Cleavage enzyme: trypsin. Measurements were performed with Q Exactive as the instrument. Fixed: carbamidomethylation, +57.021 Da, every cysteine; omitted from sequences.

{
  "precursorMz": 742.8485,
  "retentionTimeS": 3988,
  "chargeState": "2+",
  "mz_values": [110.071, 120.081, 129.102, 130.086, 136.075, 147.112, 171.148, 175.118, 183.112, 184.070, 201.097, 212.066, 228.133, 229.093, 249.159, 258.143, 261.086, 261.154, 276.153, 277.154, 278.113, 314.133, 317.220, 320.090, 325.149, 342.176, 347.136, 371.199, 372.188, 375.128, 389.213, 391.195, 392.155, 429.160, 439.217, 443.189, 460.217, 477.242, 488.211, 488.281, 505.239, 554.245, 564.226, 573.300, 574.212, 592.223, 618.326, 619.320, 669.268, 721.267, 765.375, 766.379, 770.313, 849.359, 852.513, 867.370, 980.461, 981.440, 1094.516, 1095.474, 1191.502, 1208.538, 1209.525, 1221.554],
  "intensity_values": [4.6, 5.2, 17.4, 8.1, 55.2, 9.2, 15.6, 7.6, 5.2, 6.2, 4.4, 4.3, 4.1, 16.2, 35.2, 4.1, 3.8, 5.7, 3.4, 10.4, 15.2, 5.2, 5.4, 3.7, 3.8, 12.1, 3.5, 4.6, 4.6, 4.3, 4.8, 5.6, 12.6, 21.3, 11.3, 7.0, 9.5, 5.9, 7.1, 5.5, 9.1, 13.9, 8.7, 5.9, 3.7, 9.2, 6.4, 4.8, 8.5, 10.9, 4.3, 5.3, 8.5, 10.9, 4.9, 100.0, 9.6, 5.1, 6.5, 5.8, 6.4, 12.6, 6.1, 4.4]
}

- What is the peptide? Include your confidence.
  IYNNLPTDDYEK
Reliability: high, 99%
Other possibilities: -

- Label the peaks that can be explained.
  y1-H2O = 129.102; y1-NH3 = 130.086; Imm-Y = 136.075; y1 = 147.112; int NN-CO = 201.097; int NL = 228.133; int NN = 229.093; a2 = 249.159; y2-H2O = 258.143; y2 = 276.153; b2 = 277.154; int YN = 278.113; int PTD = 314.133; int NNL = 342.176; b3 = 391.195; int YNN = 392.155; int PTDD = 429.160; y3 = 439.217; a4 = 477.242; b4-NH3 = 488.211; b4 = 505.239; y4 = 554.245; int PTDDY = 592.223; b5 = 618.326; y5 = 669.268; int PTDDYE = 721.267; y6 = 770.313; y7-H2O = 849.359; y7 = 867.370; y8 = 980.461; y10-NH3 = 1191.502; y10 = 1208.538; b10 = 1209.525